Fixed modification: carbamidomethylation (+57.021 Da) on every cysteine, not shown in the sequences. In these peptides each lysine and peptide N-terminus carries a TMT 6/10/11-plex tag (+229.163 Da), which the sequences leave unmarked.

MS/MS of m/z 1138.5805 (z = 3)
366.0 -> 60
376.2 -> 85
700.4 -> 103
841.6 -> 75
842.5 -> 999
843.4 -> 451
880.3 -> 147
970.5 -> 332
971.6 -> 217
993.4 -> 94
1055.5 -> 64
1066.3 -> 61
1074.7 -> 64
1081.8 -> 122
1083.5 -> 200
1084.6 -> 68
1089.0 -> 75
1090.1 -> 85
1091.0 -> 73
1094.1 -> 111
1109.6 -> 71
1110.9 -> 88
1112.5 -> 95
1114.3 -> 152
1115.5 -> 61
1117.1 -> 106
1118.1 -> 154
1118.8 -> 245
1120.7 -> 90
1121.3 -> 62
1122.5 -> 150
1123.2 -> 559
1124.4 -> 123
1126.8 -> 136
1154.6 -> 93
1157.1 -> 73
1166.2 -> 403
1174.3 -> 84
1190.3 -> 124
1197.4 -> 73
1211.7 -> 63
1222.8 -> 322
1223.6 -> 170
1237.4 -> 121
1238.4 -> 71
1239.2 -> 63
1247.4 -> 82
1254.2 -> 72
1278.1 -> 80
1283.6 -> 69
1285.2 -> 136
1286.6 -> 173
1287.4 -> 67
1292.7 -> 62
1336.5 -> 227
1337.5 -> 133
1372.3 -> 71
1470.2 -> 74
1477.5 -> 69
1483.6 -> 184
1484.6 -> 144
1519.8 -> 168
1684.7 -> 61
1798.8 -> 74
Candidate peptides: unidentified

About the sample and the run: The sample was taken from Homo sapiens. Lysates reduced, alkylated, methanol/chloroform precipitated, LysC/trypsin digested, TMT10plex labelled, pooled; Fe-NTA phosphopeptide enrichment; nanoLC C18 Orbitrap, SPS-MS3 (HCD) and a second HCD-MS2 ion-trap analysis. Sample details: material: liver biopsy; clinical group: chronic hepatitis C virus infection; treatment: before and after direct-acting antiviral therapy mixed in TMT plex. Tandem mass spectra were obtained on Orbitrap Fusion. Fragment masses are of low resolution, good to about 0.5 m/z.